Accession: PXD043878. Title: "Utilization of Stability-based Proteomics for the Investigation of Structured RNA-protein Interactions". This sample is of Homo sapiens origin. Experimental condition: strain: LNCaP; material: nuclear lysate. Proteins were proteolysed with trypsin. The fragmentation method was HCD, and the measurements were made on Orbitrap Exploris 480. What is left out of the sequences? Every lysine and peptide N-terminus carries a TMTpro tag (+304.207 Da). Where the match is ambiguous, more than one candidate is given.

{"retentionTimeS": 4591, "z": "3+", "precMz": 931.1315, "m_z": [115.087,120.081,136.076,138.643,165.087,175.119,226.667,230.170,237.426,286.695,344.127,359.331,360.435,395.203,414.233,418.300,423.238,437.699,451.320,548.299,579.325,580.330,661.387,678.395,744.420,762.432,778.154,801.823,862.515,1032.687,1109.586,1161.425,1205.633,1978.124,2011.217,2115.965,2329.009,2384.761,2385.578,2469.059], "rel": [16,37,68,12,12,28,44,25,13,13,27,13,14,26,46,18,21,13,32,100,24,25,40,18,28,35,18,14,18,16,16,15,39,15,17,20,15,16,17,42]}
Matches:
- GADLTTEADSGYTPMDLAVALGYR - 0.90
PTMs: only the fixed ones; Error: +0.7 ppm; Intensity explained: 44%; Protein: DNA-binding protein RFXANK (RFXANK, O14593); Precursor neutral mass: 2790.373 Da
Peak identities: 136.08 = imm Y; 175.12 = y1+; 344.13 = internal-PMD; 395.20 = y3+; 548.30 = b3+; 579.33 = y5+; 661.39 = b4+; 678.40 = y6+; 744.42 = b5-H2O+; 762.43 = b5+; 862.52 = y8+; 1205.63 = y11+